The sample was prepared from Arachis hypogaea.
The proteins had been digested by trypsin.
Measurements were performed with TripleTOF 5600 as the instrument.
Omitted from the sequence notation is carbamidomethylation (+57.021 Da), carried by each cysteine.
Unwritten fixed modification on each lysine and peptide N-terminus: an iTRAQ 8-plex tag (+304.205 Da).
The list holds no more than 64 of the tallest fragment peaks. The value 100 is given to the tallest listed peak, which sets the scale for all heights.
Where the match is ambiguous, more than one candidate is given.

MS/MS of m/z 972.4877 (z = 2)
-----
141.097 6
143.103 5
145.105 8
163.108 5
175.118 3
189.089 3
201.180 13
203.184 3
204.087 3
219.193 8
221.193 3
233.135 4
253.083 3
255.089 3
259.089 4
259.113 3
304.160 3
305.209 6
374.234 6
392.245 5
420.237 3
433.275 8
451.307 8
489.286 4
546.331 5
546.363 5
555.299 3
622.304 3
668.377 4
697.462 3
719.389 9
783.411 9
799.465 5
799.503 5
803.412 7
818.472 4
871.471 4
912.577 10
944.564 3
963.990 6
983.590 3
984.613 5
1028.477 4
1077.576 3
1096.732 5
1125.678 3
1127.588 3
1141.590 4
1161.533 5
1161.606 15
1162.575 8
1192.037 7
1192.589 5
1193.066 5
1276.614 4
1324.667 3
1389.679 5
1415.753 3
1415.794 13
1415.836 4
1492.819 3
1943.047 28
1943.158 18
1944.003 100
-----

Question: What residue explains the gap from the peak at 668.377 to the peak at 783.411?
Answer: Difference 115.034, in line with asparagine (N) with deamidation (residue mass 115.027).

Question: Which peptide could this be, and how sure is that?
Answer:
1) SYLN[+0.9840]GMGIQWSNIR (0.99)

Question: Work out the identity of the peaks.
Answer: 175.12 -> y1; 489.29 -> y4; 803.41 -> y6; 1161.61 -> y10; 1276.61 -> y11; 1389.68 -> y12; 392.25 -> b1; 555.30 -> b2; 668.38 -> b3; 783.41 -> b4; 1028.48 -> b7; 1141.59 -> b8; 963.99 -> precursor-NH3++; 1944.00 -> precursor; 305.21 -> whole tag

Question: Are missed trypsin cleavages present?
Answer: None.